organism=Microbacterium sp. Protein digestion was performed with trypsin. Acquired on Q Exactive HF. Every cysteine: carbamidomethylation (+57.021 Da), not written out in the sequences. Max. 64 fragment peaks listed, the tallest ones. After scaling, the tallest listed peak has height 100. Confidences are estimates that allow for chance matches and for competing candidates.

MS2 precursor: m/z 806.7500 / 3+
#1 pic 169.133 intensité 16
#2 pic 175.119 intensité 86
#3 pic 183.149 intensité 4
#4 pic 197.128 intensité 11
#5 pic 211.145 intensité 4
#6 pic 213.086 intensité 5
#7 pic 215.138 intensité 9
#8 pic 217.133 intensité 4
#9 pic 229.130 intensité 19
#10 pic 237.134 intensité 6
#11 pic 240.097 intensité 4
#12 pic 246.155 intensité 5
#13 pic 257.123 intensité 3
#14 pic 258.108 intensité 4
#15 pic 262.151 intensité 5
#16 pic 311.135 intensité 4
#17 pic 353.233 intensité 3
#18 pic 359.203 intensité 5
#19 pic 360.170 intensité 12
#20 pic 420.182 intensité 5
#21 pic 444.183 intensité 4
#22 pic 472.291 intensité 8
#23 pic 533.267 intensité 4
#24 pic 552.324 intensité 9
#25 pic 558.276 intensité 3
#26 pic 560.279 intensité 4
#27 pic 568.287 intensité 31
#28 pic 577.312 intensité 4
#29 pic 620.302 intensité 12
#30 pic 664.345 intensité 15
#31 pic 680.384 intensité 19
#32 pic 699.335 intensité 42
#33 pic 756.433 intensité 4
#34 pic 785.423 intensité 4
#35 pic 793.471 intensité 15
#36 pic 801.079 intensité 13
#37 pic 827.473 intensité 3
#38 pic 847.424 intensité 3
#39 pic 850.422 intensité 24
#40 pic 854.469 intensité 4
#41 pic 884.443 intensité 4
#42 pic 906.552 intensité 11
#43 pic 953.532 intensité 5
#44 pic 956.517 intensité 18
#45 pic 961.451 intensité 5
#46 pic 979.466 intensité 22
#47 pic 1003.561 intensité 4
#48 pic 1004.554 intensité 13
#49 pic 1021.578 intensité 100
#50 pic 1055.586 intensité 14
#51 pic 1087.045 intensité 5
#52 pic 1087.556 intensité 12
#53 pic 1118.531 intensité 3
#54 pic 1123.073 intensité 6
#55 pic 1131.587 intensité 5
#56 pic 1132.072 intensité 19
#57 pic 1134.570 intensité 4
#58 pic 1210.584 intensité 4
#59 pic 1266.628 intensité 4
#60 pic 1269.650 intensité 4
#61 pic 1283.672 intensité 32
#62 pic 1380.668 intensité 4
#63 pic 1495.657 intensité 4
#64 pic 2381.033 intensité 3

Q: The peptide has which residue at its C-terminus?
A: It is arginine (R).

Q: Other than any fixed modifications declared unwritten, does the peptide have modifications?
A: Modifications to report: none.

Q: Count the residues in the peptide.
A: 20 residues.

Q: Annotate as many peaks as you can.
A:
internal-PV-CO 169.13
y1 175.12
internal-PV 197.13
y2-NH3 229.13
b2-NH3 237.13
y2 246.16
internal-QQ 257.12
b3 353.23
y3-NH3 360.17
b5 552.32
y9(2+) 568.29
y5 577.31
y6 664.35
b6 680.38
y11(2+) 699.34
b7 793.47
parent-NH3(3+) 801.08
y7 850.42
b8 906.55
y8-H2O 961.45
y8 979.47
b9-H2O 1003.56
b9-NH3 1004.55
b9 1021.58
b18(2+) 1087.05
b18(2+) iso1 1087.56
y9-NH3 1118.53
b11 1283.67
y12-NH3 1495.66

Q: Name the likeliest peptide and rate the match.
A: RPVAQQLIDFDREWSSLMAR
Certainty: high, 99%
Runners-up: n/a